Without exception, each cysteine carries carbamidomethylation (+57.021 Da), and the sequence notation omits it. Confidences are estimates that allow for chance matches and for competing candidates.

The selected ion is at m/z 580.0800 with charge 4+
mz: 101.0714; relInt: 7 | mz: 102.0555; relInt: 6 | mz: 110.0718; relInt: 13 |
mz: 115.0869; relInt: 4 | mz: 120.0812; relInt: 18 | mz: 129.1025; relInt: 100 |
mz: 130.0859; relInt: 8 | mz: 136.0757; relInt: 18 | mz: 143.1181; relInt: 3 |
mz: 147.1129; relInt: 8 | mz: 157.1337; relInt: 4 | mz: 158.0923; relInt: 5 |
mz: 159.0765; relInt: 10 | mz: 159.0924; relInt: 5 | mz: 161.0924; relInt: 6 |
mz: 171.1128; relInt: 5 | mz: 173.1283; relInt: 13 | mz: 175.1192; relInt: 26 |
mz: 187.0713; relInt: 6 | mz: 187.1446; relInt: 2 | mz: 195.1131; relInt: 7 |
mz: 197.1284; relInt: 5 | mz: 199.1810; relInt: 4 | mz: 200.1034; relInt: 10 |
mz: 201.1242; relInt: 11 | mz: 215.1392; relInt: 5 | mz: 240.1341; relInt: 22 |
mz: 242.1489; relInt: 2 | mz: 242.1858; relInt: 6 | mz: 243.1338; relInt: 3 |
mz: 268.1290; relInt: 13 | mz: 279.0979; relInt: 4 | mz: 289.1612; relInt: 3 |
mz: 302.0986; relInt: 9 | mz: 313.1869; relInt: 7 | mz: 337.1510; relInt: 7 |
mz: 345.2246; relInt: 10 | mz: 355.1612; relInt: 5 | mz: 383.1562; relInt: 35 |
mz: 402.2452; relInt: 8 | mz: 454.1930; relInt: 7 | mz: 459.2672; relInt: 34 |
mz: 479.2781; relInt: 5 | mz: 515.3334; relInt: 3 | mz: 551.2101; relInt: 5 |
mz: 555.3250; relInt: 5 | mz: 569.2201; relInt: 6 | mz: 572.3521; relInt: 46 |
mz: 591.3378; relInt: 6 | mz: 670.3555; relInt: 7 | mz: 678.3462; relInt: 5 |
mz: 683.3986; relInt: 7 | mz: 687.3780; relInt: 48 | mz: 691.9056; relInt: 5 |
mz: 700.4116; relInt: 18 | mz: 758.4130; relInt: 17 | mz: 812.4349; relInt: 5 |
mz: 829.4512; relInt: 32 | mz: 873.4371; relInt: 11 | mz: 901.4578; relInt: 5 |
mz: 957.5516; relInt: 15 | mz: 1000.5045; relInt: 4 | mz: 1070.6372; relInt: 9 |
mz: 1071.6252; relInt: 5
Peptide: KYDASLKELAQLKEQGLLNR 0.99
Molecular formula: C102H173N29O32 | Calculated monoisotopic mass: 2316.2801 Da | Precursor mass error: +4.6 ppm | Share of listed intensity explained: 32% | Bond coverage: 11 of 19 | From protein: Golgin subfamily B member 1 (GOLGB1, Q14789) | Location: 2760-2779 | Organism: Homo sapiens | Precursor neutral mass: 2316.291 Da | Stretches of unproven order: K1-L6, K7-E8, L9-Q11
Ions assigned: 101.0714: imm. Q, 102.0555: imm. E, 136.0757: imm. Y, 158.0923: y1-17, 175.1192: y1, 289.1612: y2, 313.1869: internal LAQ, 402.2452: y3, 479.2781: y8(2+), 515.3334: y4, 555.3250: y5-17, 572.3521: y5, 591.3378: y10-17(2+), 678.3462: b6, 683.3986: y12-17(2+), 691.9056: y12(2+), 700.4116: y6, 812.4349: y7-17, 829.4512: y7, 957.5516: y8, 1070.6372: y9

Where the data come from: Sampled organism(s): Homo sapiens. Recorded for this sample: material: fibroblast cells; treatment: interleukin 1-beta; extract: nuclear protein fraction; method: data-dependent LC-MS/MS, Q Exactive, label-free. Peptides were generated by digestion with trypsin. Peptide fragmentation: HCD.